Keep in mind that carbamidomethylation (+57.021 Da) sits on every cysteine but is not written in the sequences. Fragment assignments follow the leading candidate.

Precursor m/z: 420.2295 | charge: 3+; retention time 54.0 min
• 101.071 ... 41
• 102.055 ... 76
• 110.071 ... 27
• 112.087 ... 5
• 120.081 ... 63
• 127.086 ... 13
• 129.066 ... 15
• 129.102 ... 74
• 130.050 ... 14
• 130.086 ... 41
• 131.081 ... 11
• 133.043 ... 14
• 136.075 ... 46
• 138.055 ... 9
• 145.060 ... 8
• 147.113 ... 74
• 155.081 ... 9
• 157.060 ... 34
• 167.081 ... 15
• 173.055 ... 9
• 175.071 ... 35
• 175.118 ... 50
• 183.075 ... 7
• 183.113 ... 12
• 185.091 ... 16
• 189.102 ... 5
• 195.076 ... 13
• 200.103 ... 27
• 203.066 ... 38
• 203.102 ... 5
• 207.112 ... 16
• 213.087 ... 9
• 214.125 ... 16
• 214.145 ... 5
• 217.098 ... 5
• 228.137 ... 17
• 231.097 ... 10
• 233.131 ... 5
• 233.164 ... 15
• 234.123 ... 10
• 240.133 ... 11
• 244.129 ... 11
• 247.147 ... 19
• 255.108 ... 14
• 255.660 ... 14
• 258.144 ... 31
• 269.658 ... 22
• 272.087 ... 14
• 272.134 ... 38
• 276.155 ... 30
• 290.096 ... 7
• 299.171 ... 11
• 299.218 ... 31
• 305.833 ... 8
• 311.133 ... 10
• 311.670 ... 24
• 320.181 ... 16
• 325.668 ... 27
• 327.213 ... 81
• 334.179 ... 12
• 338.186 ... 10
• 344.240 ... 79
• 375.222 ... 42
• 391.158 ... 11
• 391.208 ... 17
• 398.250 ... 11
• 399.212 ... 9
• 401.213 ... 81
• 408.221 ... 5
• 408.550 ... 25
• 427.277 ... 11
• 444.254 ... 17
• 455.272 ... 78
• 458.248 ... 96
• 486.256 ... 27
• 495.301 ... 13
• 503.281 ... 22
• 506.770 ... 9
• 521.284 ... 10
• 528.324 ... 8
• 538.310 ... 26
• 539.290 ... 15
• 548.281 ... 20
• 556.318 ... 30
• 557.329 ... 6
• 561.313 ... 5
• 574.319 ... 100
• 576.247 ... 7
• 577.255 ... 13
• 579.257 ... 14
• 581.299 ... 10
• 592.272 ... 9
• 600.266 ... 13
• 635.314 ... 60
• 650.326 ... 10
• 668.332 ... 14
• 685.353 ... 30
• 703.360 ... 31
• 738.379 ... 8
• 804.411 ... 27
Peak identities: {"147.113": "y1", "276.155": "y2", "375.222": "y3", "503.281": "y4", "574.319": "y5", "703.360": "y6", "804.411": "y7", "327.213": "b3", "455.272": "b4", "228.137": "b4(2+)", "556.318": "b5", "685.353": "b6", "129.102": "y1-H2O", "130.086": "y1-NH3", "258.144": "y2-H2O", "486.256": "y4-NH3", "538.310": "b5-H2O", "539.290": "b5-NH3", "269.658": "b5-H2O(2+)", "668.332": "b6-NH3", "334.179": "b6-H2O(2+)", "738.379": "b7-H2O", "299.218": "a3", "427.277": "a4", "528.324": "a5", "299.171": "internal-GLQ", "101.071": "immonium Q", "102.055": "immonium E", "112.087": "immonium R-NH3"}
Proposed peptides:
#1 RGLQTEAQVEK: 0.99
PTMs: none
Formula: C52H91N17O19
Mass error: -0.8 ppm
Intensity explained: 43%
Bond coverage: 8 of 10
Neutral mass: 1257.667 Da

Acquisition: Organism: Homo sapiens. The sample: material: primary fallopian tube epithelial cells. Digestion protease: trypsin. The method of fragmentation was HCD.